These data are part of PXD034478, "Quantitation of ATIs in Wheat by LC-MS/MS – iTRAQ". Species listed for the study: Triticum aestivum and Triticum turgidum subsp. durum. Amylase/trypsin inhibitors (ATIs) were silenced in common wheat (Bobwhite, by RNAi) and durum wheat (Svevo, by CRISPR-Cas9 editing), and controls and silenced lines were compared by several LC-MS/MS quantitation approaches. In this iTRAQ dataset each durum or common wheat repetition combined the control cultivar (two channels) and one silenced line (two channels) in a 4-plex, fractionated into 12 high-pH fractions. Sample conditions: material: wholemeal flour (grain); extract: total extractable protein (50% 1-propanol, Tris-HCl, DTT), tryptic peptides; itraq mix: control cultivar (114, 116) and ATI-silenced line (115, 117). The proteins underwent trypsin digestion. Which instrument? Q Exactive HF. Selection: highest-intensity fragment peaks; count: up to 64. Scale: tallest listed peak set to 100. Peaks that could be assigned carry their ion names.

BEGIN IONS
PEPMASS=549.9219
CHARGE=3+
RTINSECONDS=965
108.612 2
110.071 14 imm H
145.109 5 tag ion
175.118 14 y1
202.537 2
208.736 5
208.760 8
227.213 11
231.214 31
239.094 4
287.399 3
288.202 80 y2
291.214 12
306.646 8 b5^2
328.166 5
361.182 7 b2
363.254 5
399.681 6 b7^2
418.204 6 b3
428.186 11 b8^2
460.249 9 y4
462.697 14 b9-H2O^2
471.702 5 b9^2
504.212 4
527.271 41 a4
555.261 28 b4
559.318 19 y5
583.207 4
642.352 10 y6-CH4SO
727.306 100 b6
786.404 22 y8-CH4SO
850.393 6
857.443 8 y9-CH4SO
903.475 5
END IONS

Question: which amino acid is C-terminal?
It is arginine (R).

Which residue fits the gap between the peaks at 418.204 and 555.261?
The gap amounts to 137.057; the matching residue is histidine (H) at residue mass 137.059.

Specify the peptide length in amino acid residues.
Length: 15 residues.

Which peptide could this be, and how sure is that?
[iTRAQ4plex]-TDGHGDAGSM[Oxidation]VGDIR
Match confidence: 99%

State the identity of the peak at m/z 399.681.
m/z 399.681: b7^2, the first 7 residues (TDGHGDA), charge 2+.

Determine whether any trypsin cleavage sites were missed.
None were missed.